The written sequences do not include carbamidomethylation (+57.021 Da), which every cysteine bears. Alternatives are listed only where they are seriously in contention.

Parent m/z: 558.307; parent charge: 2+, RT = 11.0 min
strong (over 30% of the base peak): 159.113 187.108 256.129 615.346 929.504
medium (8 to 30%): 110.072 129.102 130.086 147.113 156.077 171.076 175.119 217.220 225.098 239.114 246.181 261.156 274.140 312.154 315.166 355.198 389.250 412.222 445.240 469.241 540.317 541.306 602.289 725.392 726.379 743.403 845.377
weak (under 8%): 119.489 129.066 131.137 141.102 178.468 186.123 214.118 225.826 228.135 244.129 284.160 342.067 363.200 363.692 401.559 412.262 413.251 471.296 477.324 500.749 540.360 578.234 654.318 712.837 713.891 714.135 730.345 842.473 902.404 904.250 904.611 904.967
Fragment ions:
147.113	y1 +K
389.250	y2 +K[GG]
615.346	y4 +PE
743.403	y5 +Q
842.473	y6 +V
929.504	y7 +S
187.108	b2 +SV
274.140	b3 +S
129.102	y1-H2O
130.086	y1-NH3
725.392	y5-H2O
726.379	y5-NH3
363.200	y5-H2O(2+)
363.692	y5-NH3(2+)
256.129	b3-H2O
355.198	b4-H2O
159.113	a2
228.135	internal VQ
315.166	internal SVQ
412.222	internal SVQP
469.241	internal PEK[GG]
Candidate: SVSVQPEK[GG]K
Confidence: 98%
Competing matches: none
Calculated mass: 1114.5982 Da
Matched intensity: 58%
Bonds covered: 6 of 8
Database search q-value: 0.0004
Protein's organism: Phaffia rhodozyma
Precursor neutral mass: 1114.599 Da
Order not fixed by the main ion series: S1-V2, P6-E7

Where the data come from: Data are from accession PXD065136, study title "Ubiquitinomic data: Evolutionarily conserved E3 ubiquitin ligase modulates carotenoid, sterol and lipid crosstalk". The specimen is from Phaffia rhodozyma. Recorded for this sample: strain: CBS 6938; genotype: wild type; material: cells; time: 12 h culture; extract: K-ε-GG ubiquitin remnant peptide enrichment. Protease: trypsin. Acquired on Q Exactive HF-X with HCD.